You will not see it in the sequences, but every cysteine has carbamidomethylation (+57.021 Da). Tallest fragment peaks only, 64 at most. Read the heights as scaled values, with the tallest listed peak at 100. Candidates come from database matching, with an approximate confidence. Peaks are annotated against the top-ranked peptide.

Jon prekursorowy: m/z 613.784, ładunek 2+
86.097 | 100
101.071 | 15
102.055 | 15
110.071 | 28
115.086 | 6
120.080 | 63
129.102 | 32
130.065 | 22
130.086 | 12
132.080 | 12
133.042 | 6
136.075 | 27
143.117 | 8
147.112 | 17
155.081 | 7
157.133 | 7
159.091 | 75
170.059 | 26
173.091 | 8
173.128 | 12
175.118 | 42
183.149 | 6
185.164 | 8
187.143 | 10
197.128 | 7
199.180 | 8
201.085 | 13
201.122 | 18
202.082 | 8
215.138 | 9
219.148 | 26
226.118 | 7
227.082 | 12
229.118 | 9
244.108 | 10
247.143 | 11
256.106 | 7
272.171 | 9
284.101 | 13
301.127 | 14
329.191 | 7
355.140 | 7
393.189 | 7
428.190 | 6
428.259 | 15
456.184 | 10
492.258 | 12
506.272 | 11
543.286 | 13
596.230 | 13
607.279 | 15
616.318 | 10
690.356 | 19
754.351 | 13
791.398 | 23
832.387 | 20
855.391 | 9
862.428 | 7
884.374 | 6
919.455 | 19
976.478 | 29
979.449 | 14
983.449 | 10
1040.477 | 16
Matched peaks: [(175.118, "y1"), (393.189, "y3"), (492.258, "y4"), (607.279, "y5"), (754.351, "y6"), (855.391, "y7"), (983.449, "y9"), (1040.477, "y10"), (244.108, "b2"), (301.127, "b3"), (329.191, "y3-64"), (428.259, "y4-64"), (543.286, "y5-64"), (690.356, "y6-64"), (791.398, "y7-64"), (919.455, "y9-64"), (976.478, "y10-64"), (120.080, "imm F"), (159.091, "imm W")]
First choice: WGGATFDVAM[+15.9949]R (99%)
PTMs: oxidation on M10 | Molecular formula: C54H79N15O16S | Calculated monoisotopic mass: 1225.5550 Da | Share of listed intensity explained: 39% | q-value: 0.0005 | Neutral mass: 1225.553 Da | Residues whose order the peaks leave open: A9-M10

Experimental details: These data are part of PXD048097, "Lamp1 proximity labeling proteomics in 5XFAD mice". Organism: Mus musculus. Recorded for this sample: treatment: proximity labeling with Lamp1 bait. Enzyme used for proteolysis: trypsin. Setup: Q Exactive, HCD.